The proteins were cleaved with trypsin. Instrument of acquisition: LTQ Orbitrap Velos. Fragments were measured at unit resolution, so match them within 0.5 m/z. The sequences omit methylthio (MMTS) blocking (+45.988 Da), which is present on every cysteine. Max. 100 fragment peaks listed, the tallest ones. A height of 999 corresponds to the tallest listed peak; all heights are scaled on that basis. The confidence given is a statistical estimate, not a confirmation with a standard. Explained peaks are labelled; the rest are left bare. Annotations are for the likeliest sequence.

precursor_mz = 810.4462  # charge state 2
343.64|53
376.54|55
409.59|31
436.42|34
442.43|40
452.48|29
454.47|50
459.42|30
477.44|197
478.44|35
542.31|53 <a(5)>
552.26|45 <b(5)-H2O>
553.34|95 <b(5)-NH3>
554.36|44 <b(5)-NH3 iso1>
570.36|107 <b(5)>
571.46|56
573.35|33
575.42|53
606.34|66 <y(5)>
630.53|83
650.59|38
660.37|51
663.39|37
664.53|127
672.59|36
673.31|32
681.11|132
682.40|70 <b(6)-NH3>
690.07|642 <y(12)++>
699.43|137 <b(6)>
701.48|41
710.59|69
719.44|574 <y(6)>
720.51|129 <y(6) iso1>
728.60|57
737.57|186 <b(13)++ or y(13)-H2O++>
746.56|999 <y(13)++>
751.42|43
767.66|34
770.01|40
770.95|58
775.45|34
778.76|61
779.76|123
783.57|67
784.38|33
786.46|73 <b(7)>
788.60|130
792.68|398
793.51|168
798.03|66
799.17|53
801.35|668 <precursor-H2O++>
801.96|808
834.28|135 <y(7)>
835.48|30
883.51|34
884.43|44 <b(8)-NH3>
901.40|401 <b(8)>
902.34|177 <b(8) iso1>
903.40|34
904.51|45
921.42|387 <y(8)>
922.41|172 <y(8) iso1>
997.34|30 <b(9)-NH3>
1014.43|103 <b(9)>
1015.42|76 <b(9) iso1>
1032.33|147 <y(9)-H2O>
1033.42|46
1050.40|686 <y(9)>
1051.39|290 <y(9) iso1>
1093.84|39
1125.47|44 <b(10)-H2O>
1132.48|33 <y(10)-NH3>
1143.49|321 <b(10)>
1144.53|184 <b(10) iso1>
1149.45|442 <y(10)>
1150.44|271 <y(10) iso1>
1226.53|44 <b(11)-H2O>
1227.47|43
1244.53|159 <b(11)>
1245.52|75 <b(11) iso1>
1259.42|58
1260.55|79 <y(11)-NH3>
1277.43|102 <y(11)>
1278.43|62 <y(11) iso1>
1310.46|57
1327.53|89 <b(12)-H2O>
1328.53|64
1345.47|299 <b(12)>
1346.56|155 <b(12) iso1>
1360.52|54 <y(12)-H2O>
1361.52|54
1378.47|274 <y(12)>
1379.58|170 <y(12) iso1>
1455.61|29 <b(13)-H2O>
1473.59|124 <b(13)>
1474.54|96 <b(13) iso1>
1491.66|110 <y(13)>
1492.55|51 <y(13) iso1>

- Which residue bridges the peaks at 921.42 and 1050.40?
  Delta = 128.98; match: glutamate (E) (residue mass 129.04).

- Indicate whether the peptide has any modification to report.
  No, nothing to report.

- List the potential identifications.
  KLTQVESDLETTKK
Chance of being right: 99%